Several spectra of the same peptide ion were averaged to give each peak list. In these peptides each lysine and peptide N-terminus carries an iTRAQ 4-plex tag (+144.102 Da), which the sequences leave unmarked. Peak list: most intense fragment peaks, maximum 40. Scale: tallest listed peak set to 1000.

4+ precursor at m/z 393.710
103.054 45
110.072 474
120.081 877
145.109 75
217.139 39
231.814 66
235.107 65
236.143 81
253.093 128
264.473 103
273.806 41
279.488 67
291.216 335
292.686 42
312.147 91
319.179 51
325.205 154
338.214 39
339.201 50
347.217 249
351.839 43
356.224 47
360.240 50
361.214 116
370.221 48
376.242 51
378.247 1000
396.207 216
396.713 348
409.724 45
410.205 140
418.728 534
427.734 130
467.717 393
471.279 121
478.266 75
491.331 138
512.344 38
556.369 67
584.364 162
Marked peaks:
- 378.247: y2
- 120.081: imm F
- 418.728: b6-H3PO4++
- 110.072: imm H
- 467.717: b6++
- 291.216: y1
- 584.364: b4-H3PO4
- 410.205: b5++
- 491.331: y3
- 253.093: int HD
- 471.279: b3-H3PO4
- 312.147: b6+++
- 236.143: b3-H3PO4++
- 145.109: cleaved tag
- 360.240: y2-H2O
- 292.686: b4-H3PO4++
- 273.806: b5+++
Likeliest peptide: RTS[Phospho]IHDFLSK
Estimated confidence: 70%
Other candidates: RT[Phospho]SIHDFLSK, 30%
Same sequence; the site is what is uncertain.
Organism: Mus musculus

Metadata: Sample source (organism): Mus musculus. MS2 fragmentation method: HCD.